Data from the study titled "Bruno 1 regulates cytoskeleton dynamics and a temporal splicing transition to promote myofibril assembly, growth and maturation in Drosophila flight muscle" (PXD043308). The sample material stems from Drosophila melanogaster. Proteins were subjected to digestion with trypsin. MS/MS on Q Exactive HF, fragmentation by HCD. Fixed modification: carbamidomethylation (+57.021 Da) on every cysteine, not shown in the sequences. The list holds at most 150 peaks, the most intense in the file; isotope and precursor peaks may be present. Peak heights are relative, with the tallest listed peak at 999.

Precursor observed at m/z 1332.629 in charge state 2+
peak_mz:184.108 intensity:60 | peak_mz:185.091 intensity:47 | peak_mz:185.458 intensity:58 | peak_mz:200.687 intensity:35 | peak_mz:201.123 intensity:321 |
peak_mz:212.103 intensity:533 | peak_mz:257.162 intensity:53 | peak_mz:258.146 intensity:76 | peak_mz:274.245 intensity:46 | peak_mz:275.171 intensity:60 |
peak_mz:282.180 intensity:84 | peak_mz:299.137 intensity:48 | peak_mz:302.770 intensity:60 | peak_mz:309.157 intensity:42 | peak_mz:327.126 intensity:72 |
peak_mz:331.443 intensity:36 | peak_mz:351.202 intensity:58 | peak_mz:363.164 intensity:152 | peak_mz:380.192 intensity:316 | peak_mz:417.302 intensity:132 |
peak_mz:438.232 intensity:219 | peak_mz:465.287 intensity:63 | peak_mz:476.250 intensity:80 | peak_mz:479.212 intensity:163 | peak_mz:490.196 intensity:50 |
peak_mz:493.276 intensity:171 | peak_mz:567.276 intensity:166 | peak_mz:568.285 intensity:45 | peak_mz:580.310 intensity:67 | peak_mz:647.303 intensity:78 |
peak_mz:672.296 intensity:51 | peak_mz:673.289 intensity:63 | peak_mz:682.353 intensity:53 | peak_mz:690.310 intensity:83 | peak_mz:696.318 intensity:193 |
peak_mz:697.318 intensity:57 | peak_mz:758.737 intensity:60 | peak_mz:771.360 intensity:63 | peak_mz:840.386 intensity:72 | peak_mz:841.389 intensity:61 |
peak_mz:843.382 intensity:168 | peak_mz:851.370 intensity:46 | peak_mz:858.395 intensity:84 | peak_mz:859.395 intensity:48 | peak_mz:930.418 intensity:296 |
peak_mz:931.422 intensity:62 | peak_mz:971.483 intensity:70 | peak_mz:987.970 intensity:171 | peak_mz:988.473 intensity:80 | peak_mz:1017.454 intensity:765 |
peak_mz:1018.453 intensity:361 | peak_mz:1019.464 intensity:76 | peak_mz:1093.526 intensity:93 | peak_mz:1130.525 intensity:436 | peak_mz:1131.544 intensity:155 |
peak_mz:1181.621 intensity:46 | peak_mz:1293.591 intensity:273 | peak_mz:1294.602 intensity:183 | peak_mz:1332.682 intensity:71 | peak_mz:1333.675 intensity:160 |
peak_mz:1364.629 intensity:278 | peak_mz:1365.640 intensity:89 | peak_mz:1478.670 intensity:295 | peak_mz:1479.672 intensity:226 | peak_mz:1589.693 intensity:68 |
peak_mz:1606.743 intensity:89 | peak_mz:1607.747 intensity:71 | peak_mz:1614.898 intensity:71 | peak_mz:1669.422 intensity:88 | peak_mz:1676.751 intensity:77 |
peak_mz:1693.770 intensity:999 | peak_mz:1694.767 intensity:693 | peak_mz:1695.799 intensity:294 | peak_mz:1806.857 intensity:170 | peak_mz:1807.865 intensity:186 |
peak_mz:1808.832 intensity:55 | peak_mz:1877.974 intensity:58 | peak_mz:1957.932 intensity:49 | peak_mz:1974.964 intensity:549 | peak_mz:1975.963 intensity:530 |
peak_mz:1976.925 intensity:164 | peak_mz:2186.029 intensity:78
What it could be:
* SIYDPNPAISQNAYISSFEEYQK	99%
Theoretical neutral mass: 2663.2391 Da
Bond coverage: 17 of 22
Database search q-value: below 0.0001
Protein: Acetyl-coenzyme A synthetase (AcCoAS, Q9VP61)
Species: Drosophila melanogaster
Observed mass: 2663.243 Da
Order not shown by the fragments: S1-I2, Y3-D4, P5-N6, P7-A8, Q22-K23
Peak labels:
  275.171 y2
  438.232 y3
  567.276 y4
  696.318 y5
  843.382 y6
  930.418 y7
  1017.454 y8
  1130.525 y9
  1293.591 y10
  1364.629 y11
  1478.670 y12
  1606.743 y13
  1693.770 y14
  1806.857 y15
  1974.964 y17
  987.970 y17 2+
  2186.029 y19
  1093.526 y19 2+
  201.123 b2
  479.212 b4
  690.310 b6
  858.395 b8
  971.483 b9
  257.162 y2-H2O
  258.146 y2-NH3
  1589.693 y13-NH3
  1676.751 y14-NH3
  1957.932 y17-NH3
  672.296 b6-H2O
  673.289 b6-NH3
  840.386 b8-H2O
  184.108 int. PN-CO
  212.103 int. PN
  282.180 int. PAI
  309.157 int. PNP
  380.192 int. PNPA
  493.276 int. PNPAI
  580.310 int. PNPAIS
  697.318 y5 isotope
  841.389 b8-H2O isotope
  859.395 b8 isotope
  931.422 y7 isotope
  988.473 y17 2+ isotope
  1018.453 y8 isotope
  1019.464 y8 2nd isotope
  1294.602 y10 isotope
  1365.640 y11 isotope
  1479.672 y12 isotope
  1607.747 y13 isotope
  1694.767 y14 isotope
  1807.865 y15 isotope
  1975.963 y17 isotope